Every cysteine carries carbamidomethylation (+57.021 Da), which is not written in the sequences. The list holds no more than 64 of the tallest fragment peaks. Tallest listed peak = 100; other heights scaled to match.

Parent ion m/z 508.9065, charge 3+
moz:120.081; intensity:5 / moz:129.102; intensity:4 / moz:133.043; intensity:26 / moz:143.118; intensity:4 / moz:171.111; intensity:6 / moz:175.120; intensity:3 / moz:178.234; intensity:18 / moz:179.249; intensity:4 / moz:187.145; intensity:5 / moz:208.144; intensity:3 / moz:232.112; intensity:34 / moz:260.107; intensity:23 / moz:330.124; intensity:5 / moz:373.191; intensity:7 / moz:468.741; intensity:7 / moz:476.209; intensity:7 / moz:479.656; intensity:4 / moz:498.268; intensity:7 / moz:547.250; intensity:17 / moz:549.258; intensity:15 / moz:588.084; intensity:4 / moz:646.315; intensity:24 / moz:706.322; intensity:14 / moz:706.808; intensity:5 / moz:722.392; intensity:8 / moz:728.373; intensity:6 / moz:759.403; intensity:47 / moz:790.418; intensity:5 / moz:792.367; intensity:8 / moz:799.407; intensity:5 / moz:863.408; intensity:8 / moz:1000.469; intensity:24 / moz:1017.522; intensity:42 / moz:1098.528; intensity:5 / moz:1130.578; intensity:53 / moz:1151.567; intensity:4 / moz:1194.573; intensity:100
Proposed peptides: {"LGCPPHAGGGIGM(ox)ER": "confident"}
Mods: oxidation on M13 | Molecular formula: C62H101N21O20S2 | Theoretical neutral mass: 1523.6973 Da | Mass error: +0.2 ppm | Share of listed intensity explained: 48% | Backbone bonds with an ion: 8 of 14 | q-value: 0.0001 | Observed mass: 1523.698 Da | Residues whose order the peaks leave open: G8-E14
Fragment assignments:
133.043  imm C(cam)
143.118  a2
171.111  b2
175.120  y1
549.258  y11^2
706.322  y14^2
728.373  y8-64
792.367  y8
799.407  y9-64
863.408  y9
1000.469  y10
1130.578  y12-64
1194.573  y12

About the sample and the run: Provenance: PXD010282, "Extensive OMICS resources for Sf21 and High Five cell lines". The study's record names Spodoptera frugiperda and Trichoplusia ni. Sample conditions: strain: High Five; material: cells; extract: tryptic peptides, high pH reversed-phase prefractionated; method: MaxQuant Andromeda peak list, HCD FTMS. Digestion of the proteins employed trypsin. Charge deconvolution was applied to those fragments whose charge was readable.